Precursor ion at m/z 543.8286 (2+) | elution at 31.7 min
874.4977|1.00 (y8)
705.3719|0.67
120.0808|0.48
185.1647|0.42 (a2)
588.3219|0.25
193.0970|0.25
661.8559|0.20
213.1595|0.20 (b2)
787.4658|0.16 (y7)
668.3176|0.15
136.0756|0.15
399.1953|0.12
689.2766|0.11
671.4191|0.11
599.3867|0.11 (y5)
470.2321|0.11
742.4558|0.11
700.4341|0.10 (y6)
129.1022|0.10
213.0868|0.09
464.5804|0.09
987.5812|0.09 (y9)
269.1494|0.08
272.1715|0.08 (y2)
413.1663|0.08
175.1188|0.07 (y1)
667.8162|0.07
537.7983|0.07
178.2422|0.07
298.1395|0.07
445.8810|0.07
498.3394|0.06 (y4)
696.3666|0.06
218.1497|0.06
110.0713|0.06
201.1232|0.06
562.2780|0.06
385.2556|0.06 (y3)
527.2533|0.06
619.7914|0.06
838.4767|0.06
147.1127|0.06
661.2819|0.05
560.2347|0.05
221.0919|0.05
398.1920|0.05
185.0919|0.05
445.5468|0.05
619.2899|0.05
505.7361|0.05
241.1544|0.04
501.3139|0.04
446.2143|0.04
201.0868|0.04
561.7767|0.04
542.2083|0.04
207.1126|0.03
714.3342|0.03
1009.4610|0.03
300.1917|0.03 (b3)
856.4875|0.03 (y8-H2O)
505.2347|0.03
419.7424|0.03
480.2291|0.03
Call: VLSSTTLLPR
Reliability: confident
PTMs: none; Formula: C48H87N13O15; Mass error: -1.7 ppm; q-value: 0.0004; Protein: Paralemmin-1 (PALM, O75781); Observed mass: 1085.643 Da; Residues the ladder does not order: none
Further peaks fit a co-eluting peptide: FPAEDEFPDLSAHNNHMAK (4+), giving y1 147.1127, y2 218.1497, b5 560.2347, b6 689.2766, y6 714.3342, y9 1009.4610

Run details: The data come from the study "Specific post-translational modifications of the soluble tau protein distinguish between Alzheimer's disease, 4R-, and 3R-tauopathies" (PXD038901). Sample source (organism): Homo sapiens. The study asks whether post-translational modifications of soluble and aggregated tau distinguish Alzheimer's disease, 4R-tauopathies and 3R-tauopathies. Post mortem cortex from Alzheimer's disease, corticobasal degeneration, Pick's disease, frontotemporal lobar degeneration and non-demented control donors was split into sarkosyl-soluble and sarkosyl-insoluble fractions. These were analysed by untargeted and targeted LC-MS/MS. Sample details: material: post mortem brain cortex. For digestion, trypsin was used. Instrument: Orbitrap Fusion Lumos, HCD.